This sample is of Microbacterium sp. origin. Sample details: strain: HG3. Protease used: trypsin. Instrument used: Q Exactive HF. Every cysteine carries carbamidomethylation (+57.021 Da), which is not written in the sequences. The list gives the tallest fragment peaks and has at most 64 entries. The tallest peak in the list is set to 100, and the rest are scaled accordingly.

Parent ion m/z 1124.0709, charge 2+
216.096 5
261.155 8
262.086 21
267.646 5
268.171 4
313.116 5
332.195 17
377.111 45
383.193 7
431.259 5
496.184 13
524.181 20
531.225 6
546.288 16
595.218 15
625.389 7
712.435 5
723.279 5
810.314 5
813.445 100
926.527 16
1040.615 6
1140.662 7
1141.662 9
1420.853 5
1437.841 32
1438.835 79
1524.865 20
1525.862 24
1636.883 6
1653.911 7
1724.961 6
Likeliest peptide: M(+15.99)NDFAQSPSLTLLPAVDVAGGK
Match probability: 0.99
Also possible: none
Mass error: +0.9 ppm
Explained intensity: 76%
From protein: 1-(5-phosphoribosyl)-5-[(5-phosphoribosylamino)methylideneamino] imidazole-4-carboxamide isomerase (hisA, A0A4Y4B3E9)
Neutral mass: 2246.127 Da
Order not fixed by the main ion series: M1-N2, P8-L10, T11-L12, P14-V16, G20-K22
Identified fragments: internal QS (216.096), y3 (261.155), b2 (262.086), b3-CH4SO (313.116), y4 (332.195), b3 (377.111), internal PAVD (383.193), y5 (431.259), a4 (496.184), b4 (524.181), y6 (546.288), b5 (595.218), internal PSLTLL (625.389), b6 (723.279), b7 (810.314), y9 (813.445), y10 (926.527), y12 (1140.662), y12+i (1141.662), y15 (1437.841), y16 (1524.865), y16+i (1525.862)